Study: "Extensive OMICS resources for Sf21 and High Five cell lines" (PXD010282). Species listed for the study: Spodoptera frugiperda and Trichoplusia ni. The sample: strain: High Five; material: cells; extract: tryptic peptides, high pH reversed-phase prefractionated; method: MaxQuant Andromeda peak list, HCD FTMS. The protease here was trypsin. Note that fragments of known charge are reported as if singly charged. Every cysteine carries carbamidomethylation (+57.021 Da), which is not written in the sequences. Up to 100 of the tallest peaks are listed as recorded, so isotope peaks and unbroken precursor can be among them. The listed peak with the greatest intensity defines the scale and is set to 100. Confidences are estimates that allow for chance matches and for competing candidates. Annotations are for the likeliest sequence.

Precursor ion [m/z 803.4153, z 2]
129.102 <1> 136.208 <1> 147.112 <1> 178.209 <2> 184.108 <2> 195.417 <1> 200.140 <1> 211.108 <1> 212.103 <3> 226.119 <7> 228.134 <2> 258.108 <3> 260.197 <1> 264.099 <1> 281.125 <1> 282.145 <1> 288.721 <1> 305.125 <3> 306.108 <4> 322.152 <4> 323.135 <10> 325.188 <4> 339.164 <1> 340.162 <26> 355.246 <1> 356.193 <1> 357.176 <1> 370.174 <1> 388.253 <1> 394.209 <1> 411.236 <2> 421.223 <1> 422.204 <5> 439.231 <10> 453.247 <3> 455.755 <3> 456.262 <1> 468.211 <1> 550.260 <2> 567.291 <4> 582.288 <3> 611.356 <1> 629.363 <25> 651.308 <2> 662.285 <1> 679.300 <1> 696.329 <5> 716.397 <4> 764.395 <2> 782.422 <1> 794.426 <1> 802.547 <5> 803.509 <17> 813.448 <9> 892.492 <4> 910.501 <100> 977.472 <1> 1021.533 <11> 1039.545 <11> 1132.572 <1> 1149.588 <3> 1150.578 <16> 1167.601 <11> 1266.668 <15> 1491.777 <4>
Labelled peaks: y_1 (147.11), y_2 (260.20), y_3 (388.25), y_6 (629.36), y_7 (716.40), y_8 (813.45), y_9 (910.50), y_9²⁺ (455.76), y_10 (1039.55), y_11 (1167.60), y_12 (1266.67), y_14 (1491.78), b_2 (212.10), b_3 (340.16), b_4 (439.23), b_5 (567.29), b_6 (696.33), b_9 (977.47), y_1-H2O (129.10), y_6-H2O (611.36), y_9-H2O (892.49), y_10-H2O (1021.53), y_11-H2O (1149.59), y_11-NH3 (1150.58), b_3-H2O (322.15), b_3-NH3 (323.14), b_4-H2O (421.22), b_4-NH3 (422.20), b_5-NH3 (550.26), b_6-NH3 (679.30), a_2 (184.11), a_4 (411.24), QV-CO internal (200.14), PQ internal (226.12), QV internal (228.13), QE internal (258.11), PPS internal (282.15), PQV internal (325.19), PSPG internal (339.16), QVQ internal (356.19), VQE internal (357.18), PGSQ internal (370.17), PQVQ internal (453.25), PQVQE internal (582.29)
Top hit: NPQVQEPPSPGSQLK, firm
Modifications: none
Explained intensity: 87%
Bond coverage: 12 of 14
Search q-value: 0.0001